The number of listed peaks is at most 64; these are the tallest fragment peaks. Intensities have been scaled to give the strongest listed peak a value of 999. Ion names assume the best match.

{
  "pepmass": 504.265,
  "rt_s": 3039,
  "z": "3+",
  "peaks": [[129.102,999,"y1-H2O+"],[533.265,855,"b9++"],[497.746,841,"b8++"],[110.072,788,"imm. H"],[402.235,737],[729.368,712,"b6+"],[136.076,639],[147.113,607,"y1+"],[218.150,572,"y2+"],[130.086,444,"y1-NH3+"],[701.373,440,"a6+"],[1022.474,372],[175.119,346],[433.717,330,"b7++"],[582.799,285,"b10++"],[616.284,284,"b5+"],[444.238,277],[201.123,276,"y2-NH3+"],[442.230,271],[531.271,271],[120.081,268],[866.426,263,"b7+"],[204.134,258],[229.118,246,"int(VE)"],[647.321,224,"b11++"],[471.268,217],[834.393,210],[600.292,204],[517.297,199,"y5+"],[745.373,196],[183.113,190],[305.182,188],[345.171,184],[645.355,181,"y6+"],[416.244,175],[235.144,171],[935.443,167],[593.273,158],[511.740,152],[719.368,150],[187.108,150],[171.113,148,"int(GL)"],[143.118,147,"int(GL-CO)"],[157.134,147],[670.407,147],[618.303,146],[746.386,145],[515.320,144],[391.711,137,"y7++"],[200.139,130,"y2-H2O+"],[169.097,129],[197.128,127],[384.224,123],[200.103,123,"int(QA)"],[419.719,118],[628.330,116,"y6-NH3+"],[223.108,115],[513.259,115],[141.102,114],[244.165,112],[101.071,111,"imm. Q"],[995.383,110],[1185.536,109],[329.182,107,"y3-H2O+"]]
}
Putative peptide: RWSEGLHQAVEAK
Confidence: firm
PTMs: none; Formula: C66H103N21O20; Calculated monoisotopic mass: 1509.7688 Da; Intensity explained: 55%; Backbone bonds with an ion: 8 of 12; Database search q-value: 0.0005; Order not fixed by the main ion series: R1-G5

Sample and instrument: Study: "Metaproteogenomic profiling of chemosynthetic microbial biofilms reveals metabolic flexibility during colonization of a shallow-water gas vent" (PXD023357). Sample details: organism: microbial mat metagenome (Epsilon- and Gammaproteobacteria); material: filamentous microbial biofilm; setting: shallow-water marine gas vent, about 3 m depth; extract: total protein, Laemmli buffer and urea, in-gel trypsin digest; method: label-free nanoLC-MS/MS, C18, Q Exactive HF, data-dependent acquisition. Digestion: trypsin.